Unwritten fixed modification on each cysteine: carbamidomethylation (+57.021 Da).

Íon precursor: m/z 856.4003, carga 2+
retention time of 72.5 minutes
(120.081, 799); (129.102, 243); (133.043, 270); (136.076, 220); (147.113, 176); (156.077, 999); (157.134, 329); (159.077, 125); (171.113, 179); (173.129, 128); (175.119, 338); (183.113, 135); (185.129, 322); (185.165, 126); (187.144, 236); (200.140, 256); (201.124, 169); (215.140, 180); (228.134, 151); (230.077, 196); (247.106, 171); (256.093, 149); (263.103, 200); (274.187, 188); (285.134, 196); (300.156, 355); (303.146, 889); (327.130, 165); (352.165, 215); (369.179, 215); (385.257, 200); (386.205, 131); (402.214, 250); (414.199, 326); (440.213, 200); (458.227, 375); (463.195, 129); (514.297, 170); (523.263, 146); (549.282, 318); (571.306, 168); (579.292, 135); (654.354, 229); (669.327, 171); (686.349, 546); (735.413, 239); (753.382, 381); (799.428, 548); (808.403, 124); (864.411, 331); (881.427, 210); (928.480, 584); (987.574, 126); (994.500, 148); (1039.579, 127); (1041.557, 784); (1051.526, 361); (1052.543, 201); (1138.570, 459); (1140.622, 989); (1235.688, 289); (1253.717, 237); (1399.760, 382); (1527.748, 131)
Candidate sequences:
  LADNCSGLQGFFVFH, 99%
Matched intensity: 35%; Cleavages seen: 9 of 14; Neutral mass: 1710.786 Da; Specificity: one end was not made by the enzyme; Residues whose order the peaks leave open: L1-A2, S6-L8, Q9-F11
Identified fragments:
(120.081, 799) = immonium F; (129.102, 243) = none; (133.043, 270) = immonium C(cam); (136.076, 220) = none; (147.113, 176) = none; (156.077, 999) = y1; (157.134, 329) = a2; (159.077, 125) = none; (171.113, 179) = none; (173.129, 128) = none; (175.119, 338) = none; (183.113, 135) = none; (185.129, 322) = b2; (185.165, 126) = none; (187.144, 236) = none; (200.140, 256) = none; (201.124, 169) = none; (215.140, 180) = none; (228.134, 151) = none; (230.077, 196) = none; (247.106, 171) = none; (256.093, 149) = none; (263.103, 200) = none; (274.187, 188) = none; (285.134, 196) = y2-18; (300.156, 355) = b3; (303.146, 889) = y2; (327.130, 165) = none; (352.165, 215) = int(GFF); (369.179, 215) = none; (385.257, 200) = none; (386.205, 131) = a4; (402.214, 250) = y3; (414.199, 326) = b4; (440.213, 200) = none; (458.227, 375) = none; (463.195, 129) = none; (514.297, 170) = none; (523.263, 146) = none; (549.282, 318) = y4; (571.306, 168) = none; (579.292, 135) = none; (654.354, 229) = none; (669.327, 171) = none; (686.349, 546) = none; (735.413, 239) = none; (753.382, 381) = none; (799.428, 548) = none; (808.403, 124) = none; (864.411, 331) = y7-17; (881.427, 210) = y7; (928.480, 584) = none; (987.574, 126) = none; (994.500, 148) = none; (1039.579, 127) = none; (1041.557, 784) = none; (1051.526, 361) = none; (1052.543, 201) = none; (1138.570, 459) = y10; (1140.622, 989) = none; (1235.688, 289) = none; (1253.717, 237) = none; (1399.760, 382) = none; (1527.748, 131) = none

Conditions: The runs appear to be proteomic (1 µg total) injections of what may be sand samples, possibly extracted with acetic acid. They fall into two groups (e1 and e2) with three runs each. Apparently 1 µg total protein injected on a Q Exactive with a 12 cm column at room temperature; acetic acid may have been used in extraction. The enzyme used for digestion was trypsin. Precursors were fragmented using HCD.